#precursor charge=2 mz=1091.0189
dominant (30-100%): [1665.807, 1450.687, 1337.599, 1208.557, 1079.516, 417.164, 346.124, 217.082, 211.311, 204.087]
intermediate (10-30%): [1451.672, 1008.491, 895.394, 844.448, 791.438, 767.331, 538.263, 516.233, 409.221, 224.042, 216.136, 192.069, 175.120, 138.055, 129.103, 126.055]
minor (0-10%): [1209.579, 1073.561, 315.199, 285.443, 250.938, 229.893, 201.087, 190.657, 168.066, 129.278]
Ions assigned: 175.120: y1; 201.087: EA internal; 216.136: SK internal; 217.082: b2; 346.124: b3; 409.221: y3; 417.164: b4; 516.233: b5; 538.263: y4; 767.331: y6; 844.448: b8; 895.394: y7; 1079.516: y9; 1208.557: y10; 1337.599: y11; 1450.687: y12; 1665.807: y14
Proposed peptide: SEEAVSKLEEALQNDEYAR
Confidence in the match: firm
Also possible: -
PTMs: none; Precursor error: -0.0 ppm; Intensity explained: 64%; Backbone bonds with an ion: 13 of 18; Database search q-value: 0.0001; Protein's organism: Bacillus subtilis; Precursor neutral mass: 2180.023 Da; Residues whose order the peaks leave open: S1-E2, S6-K7, A11-L12, N14-D15, Y17-A18

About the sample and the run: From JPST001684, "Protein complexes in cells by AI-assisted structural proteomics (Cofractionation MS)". Source species: Bacillus subtilis subsp. subtilis str. 168. Conditions of this sample: strain: 168. Protease used: trypsin. Acquisition was done on Q Exactive.